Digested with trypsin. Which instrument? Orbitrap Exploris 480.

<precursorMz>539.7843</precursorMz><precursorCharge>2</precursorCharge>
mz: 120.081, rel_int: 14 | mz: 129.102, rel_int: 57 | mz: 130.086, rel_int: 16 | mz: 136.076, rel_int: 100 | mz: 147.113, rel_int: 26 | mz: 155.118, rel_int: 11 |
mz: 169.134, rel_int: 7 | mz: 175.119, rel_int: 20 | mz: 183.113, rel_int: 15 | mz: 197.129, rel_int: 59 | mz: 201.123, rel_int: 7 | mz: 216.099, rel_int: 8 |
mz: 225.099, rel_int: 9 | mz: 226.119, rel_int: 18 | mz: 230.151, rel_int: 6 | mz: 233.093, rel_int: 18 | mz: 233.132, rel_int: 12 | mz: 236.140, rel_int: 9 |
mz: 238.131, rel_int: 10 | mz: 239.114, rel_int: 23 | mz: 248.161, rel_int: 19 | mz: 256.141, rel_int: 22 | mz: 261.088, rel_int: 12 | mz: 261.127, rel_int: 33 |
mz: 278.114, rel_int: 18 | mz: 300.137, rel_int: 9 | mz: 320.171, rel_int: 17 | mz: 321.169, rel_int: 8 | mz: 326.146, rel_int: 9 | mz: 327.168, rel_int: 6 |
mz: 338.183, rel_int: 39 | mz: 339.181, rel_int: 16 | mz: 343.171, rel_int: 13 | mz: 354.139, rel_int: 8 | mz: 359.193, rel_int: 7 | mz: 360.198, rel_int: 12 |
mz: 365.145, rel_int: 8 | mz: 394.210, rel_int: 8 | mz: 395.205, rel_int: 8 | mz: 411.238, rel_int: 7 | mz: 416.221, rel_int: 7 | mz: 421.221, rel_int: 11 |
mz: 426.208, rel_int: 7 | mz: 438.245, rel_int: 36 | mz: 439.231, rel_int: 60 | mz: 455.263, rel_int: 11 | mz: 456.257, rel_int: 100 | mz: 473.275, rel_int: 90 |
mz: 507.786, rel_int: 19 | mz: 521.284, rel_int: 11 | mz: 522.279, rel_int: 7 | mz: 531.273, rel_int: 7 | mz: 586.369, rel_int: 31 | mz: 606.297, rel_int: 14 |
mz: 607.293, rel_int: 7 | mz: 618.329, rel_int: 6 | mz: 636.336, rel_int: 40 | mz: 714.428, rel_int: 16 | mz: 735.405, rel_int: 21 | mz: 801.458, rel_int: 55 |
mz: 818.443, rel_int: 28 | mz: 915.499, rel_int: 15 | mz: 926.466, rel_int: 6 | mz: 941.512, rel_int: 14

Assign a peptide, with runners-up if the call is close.
M(ox)LT(-h2o)VYPQTK, probable, 90%

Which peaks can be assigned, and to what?
y1 = 147.113, y2 = 248.161, y4 = 473.275, y5 = 636.336, y6 = 735.405, y7 = 818.443, b2 = 261.127, b5 = 606.297, y1-H2O = 129.102, y1-NH3 = 130.086, y2-H2O = 230.151, y3-NH3 = 359.193, y4-H2O = 455.263, y5-H2O = 618.329, b2-CH4SO = 197.129, a2 = 233.132, p-CH4SO(2+) = 507.786, p-NH3(2+) = 531.273, internal PQT = 327.168, immonium Y = 136.076

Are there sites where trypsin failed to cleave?
None.

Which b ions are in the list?
b2 and b5.